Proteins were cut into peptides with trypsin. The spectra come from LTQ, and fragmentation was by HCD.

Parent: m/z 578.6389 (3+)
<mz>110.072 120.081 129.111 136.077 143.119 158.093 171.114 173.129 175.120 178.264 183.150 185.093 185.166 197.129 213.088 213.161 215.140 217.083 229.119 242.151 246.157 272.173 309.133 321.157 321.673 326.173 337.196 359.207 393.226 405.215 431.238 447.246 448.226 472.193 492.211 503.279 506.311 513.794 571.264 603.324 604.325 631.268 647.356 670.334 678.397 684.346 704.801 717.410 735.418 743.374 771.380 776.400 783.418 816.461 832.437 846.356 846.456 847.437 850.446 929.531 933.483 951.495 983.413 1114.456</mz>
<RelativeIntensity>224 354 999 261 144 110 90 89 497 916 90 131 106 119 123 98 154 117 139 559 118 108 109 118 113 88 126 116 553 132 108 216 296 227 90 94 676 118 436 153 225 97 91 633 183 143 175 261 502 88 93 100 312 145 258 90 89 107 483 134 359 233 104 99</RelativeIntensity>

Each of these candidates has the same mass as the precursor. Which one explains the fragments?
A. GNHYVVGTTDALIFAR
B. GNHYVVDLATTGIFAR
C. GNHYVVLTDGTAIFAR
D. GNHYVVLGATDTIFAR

The answer is GNHYVVLTDGTAIFAR, option C. Matched b and y ions per candidate: 8 for A, 8 for B, 13 for C and 10 for D.

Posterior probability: 0.99
What each peak is: immonium H = 110.072 | immonium F = 120.081 | immonium Y = 136.077 | y1-NH3 = 158.093 | y1 = 175.120 | int. VL-CO = 185.166 | int. LT-H2O = 197.129 | int. VL = 213.161 | int. LT = 215.140 | int. TD = 217.083 | y2 = 246.157 | b3 = 309.133 | y7-H2O^2 = 359.207 | y3 = 393.226 | b4 = 472.193 | y4 = 506.311 | b5 = 571.264 | b6 = 670.334 | y6 = 678.397 | y7-H2O = 717.410 | y7 = 735.418 | b7 = 783.418 | y8-H2O = 832.437 | y8 = 850.446 | y9-H2O = 933.483 | y9 = 951.495